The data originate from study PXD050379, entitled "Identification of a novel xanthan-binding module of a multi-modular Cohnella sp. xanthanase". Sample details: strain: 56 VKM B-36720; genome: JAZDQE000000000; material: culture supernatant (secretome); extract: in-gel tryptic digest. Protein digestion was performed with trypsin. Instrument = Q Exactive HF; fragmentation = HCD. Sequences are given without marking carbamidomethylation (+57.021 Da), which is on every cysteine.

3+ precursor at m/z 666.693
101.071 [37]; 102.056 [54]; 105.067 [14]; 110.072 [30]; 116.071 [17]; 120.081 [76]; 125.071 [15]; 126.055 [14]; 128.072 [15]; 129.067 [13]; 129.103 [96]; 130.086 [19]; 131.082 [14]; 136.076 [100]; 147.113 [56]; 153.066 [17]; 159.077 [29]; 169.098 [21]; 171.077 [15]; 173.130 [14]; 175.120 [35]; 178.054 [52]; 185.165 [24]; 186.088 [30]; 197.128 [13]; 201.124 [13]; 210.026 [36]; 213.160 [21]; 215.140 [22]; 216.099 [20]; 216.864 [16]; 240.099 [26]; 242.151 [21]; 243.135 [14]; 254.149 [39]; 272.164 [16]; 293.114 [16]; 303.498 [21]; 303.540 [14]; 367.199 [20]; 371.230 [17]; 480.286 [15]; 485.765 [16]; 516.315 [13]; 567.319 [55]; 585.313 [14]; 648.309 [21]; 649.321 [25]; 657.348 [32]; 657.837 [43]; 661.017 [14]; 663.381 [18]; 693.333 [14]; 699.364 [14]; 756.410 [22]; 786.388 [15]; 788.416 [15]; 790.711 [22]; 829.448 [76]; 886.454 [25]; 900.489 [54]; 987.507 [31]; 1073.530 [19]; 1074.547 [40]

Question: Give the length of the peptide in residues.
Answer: It has 18 residues.

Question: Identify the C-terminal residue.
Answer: K = lysine.

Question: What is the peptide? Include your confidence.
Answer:
- GTIVKIEDNQAYVSLGYK 99%

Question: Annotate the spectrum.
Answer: immonium Q 101.071 | immonium E 102.056 | y1-18 129.103 | y1-17 130.086 | a2 131.082 | immonium Y 136.076 | y1 147.113 | b2 159.077 | b3-18 254.149 | b3 272.164 | y3 367.199 | b4 371.230 | y4 480.286 | b9^2 485.765 | y5 567.319 | b11^2 585.313 | b12-18^2 657.837 | prec-17^3 661.017 | y7 829.448 | y8 900.489

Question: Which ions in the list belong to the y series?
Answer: y1, y3, y4, y5, y7 and y8.

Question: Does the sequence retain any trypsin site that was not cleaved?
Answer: n = 1; after K5.

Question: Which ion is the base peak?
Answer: m/z 136.076: immonium Y, the immonium ion of tyrosine.

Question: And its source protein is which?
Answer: 30S ribosomal protein S1 (rpsA, A0ABT6THN4, Cohnella hashimotonis), residues 44 to 61.